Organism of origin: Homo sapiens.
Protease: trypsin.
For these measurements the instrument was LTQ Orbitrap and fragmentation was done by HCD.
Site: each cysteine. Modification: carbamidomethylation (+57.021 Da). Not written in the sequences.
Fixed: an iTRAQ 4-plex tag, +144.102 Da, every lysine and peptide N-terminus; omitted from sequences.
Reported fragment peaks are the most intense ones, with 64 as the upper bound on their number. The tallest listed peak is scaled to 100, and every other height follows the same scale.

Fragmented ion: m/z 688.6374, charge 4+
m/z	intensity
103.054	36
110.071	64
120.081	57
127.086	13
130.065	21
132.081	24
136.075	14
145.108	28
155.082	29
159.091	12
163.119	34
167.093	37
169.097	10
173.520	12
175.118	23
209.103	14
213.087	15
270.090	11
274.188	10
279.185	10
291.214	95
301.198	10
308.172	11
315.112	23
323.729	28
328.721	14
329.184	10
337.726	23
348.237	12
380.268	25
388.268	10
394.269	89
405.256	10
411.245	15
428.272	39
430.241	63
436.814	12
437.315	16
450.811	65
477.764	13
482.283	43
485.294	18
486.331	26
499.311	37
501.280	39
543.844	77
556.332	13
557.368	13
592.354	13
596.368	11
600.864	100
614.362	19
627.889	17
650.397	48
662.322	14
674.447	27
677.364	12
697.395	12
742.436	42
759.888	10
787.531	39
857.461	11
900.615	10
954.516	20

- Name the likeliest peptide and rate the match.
    KGTVLLADNVICPGAPDFLAHVR: 99%

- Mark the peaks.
  110.071 -> immonium H, 120.081 -> immonium F, 127.086 -> int(PG-28), 145.108 -> cleaved tag, 155.082 -> int(PG), 169.097 -> int(AP), 175.118 -> y1, 209.103 -> int(AH), 213.087 -> int(PD), 274.188 -> y2, 279.185 -> b3-18(2+), 308.172 -> int(AHV), 315.112 -> int(CPG), 328.721 -> b4-18(2+), 337.726 -> b4(2+), 394.269 -> b5(2+), 411.245 -> y3, 450.811 -> b6(2+), 477.764 -> y8(2+), 482.283 -> y4, 486.331 -> b7(2+), 543.844 -> b8(2+), 557.368 -> b3-18, 592.354 -> b9-17(2+), 600.864 -> b9(2+), 650.397 -> b10(2+), 674.447 -> b4, 742.436 -> y6, 787.531 -> b5, 857.461 -> y7, 900.615 -> b6, 954.516 -> y8

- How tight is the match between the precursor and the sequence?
  Using the theoretical m/z of 688.6359, one obtains an error of +2.2 ppm.